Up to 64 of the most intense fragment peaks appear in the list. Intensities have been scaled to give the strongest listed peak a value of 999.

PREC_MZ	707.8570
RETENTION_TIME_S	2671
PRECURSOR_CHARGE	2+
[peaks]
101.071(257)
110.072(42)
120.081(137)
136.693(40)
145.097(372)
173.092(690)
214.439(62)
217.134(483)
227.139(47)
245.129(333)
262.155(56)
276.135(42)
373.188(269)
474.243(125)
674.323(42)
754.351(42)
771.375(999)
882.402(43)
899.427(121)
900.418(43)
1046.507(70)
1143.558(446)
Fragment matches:
* 474.243 = y4
* 674.323 = y6 +AE
* 771.375 = y7 +P
* 899.427 = y8 +Q
* 1046.507 = y9 +F
* 1143.558 = y10 +P
* 173.092 = b2 +TA
* 754.351 = y7-NH3
* 882.402 = y8-NH3
* 145.097 = a2
* 217.134 = internal PF-CO
* 245.129 = internal PF
* 276.135 = internal FQ
* 373.188 = internal PFQ
* 101.071 = immonium Q
* 120.081 = immonium F
First choice: TAVPFQPAEQNGR
P(correct): 99%
Molecular formula: C61H95N19O20 | Theoretical neutral mass: 1413.7001 Da | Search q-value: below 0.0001

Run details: Taxon: Microbacterium sp. LEw-1055. Sample conditions: strain: Viu22. Digestion was done with trypsin. Run on Q Exactive HF.